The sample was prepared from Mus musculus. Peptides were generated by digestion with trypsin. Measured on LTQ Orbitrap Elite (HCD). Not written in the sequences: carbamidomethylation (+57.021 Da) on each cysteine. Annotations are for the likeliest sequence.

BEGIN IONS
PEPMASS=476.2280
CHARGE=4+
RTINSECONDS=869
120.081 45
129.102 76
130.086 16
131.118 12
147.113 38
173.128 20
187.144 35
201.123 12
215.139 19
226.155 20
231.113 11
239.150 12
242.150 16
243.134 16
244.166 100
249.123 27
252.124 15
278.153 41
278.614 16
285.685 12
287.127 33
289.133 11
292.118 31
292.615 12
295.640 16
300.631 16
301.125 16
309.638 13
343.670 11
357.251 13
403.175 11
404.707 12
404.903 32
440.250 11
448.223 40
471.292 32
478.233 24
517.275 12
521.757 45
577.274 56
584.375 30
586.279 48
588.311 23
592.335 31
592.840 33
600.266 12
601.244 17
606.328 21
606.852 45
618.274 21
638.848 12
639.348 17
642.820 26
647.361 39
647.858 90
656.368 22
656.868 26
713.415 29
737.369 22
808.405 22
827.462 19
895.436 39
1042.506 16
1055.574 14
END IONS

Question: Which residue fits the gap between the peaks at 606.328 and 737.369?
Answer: Gap: 131.041 | Match: methionine (M) | Residue mass: 131.040

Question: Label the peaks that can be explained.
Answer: {"147.113": "y1 +K", "278.153": "y2 +M", "478.233": "y4 +AE", "606.328": "y5 +K", "737.369": "y6 +M", "808.405": "y7 +A", "404.707": "y7 2+", "895.436": "y8 +S", "448.223": "y8 2+", "1042.506": "y9 +F", "521.757": "y9 2+", "586.279": "y10 2+ +E", "642.820": "y11 2+ +L", "289.133": "b2 +CK", "403.175": "b3 +N", "309.638": "b5 2+ +QS", "129.102": "y1-H2O", "130.086": "y1-NH3", "577.274": "y10-H2O 2+", "601.244": "b5-NH3", "300.631": "b5-H2O 2+", "301.125": "b5-NH3 2+", "120.081": "F immonium"}

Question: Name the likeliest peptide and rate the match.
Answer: CKNQSLEFSAMKAEMK, probability 99%
Likely also present: IQKDINELNLPK, charge 3, m/z 475.61; its peaks: b2 242.150, y2 244.166, y3 357.251, y4 471.292, y5 584.375, y6 713.415, y7 827.462, y9 1055.574